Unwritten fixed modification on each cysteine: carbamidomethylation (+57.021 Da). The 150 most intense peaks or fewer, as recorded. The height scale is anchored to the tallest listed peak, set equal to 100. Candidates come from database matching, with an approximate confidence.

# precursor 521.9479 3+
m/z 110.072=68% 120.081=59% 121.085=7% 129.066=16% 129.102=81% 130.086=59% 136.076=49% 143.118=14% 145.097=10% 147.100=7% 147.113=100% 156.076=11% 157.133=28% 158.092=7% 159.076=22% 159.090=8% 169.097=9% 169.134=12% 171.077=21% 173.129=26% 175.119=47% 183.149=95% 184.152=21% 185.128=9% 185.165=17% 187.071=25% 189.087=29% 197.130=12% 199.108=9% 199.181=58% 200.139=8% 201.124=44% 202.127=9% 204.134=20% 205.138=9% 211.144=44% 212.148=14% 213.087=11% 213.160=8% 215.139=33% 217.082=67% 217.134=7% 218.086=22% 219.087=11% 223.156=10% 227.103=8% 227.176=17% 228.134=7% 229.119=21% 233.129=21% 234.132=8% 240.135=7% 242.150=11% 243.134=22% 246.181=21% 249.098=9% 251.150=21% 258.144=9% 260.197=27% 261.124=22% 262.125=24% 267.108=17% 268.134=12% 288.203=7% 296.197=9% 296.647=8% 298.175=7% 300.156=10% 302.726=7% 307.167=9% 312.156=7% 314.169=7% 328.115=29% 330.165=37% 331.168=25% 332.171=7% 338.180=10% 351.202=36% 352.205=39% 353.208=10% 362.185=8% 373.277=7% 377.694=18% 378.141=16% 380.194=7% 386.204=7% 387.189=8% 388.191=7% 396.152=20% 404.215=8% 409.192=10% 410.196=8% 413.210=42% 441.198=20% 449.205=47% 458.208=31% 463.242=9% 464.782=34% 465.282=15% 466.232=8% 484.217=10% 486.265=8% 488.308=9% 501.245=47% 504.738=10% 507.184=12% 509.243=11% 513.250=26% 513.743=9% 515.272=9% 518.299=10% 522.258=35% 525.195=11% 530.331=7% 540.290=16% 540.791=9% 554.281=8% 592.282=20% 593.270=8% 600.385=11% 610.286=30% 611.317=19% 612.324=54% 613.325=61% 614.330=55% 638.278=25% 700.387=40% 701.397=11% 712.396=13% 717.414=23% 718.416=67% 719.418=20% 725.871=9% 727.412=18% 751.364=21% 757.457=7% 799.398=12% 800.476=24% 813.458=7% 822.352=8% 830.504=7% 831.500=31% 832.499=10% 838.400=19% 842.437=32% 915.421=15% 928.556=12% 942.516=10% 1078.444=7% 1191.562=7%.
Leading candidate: LLEEHEIPDDILK, probability 99%
Mods: none
Mass error: +1.7 ppm
Matched intensity: 18%
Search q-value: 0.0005
Species: Caenorhabditis elegans
Fragment assignments:
110.072 immonium H
129.102 y1-18
130.086 y1-17
147.113 y1
199.181 a2
227.176 b2
260.197 y2
373.277 y3
488.308 y4
540.290 y9^2
540.791 y9^2+i
700.387 y6
701.397 y6+i
725.871 y12^2
751.364 b6
942.516 y8
1191.562 b10
Likely interfering peptide: HLTNSGIDLLYYR (3+, m/z 522.28): y1 175.119, b2 251.150, y2 338.180, y3 501.245, y4 614.330, y5 727.412, b8 838.400, y6 842.437

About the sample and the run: The study's record names Caenorhabditis elegans and Homo sapiens. enzyme=trypsin. Peptides were fragmented with HCD and the spectra were recorded on Q Exactive HF.